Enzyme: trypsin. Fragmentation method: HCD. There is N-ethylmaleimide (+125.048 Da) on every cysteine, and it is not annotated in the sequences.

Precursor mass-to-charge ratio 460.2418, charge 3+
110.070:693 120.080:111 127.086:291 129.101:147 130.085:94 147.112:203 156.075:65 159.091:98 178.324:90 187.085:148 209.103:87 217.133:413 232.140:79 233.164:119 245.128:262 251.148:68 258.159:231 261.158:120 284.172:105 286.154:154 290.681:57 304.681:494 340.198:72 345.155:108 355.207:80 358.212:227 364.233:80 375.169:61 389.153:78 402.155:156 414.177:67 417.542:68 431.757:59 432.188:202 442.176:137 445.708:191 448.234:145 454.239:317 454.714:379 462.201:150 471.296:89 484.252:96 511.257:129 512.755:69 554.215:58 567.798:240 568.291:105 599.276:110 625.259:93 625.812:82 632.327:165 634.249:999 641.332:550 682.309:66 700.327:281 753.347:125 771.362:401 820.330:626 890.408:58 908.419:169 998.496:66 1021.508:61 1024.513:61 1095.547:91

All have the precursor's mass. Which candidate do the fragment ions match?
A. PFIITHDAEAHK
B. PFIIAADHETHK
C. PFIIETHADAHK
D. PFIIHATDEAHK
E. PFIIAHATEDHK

Result: D, PFIIHATDEAHK. The b and y ions that match come to 17 for A, 12 for B, 15 for C, 22 for D and 14 for E.

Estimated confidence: high
Peak annotations:
110.070	imm H
120.080	imm F
129.101	y1-H2O
130.085	y1-NH3
147.112	y1
209.103	internal-HA
217.133	a2
233.164	internal-FI-CO
245.128	b2
251.148	internal-IH
261.158	internal-FI
284.172	y2
304.681	b5^2+
340.198	b6^2+
355.207	y3
358.212	b3
364.233	internal-IIH
445.708	y8-H2O^2+
448.234	b8^2+
454.239	parent-H2O^3+
454.714	y8^2+
471.296	b4
484.252	y4
511.257	y9^2+
512.755	b9^2+
567.798	y10^2+
599.276	y5
632.327	y11-H2O^2+
641.332	y11^2+
682.309	y6-H2O
700.327	y6
753.347	y7-H2O
771.362	y7
890.408	y8-H2O
908.419	y8
1021.508	y9
1024.513	b9
1095.547	b10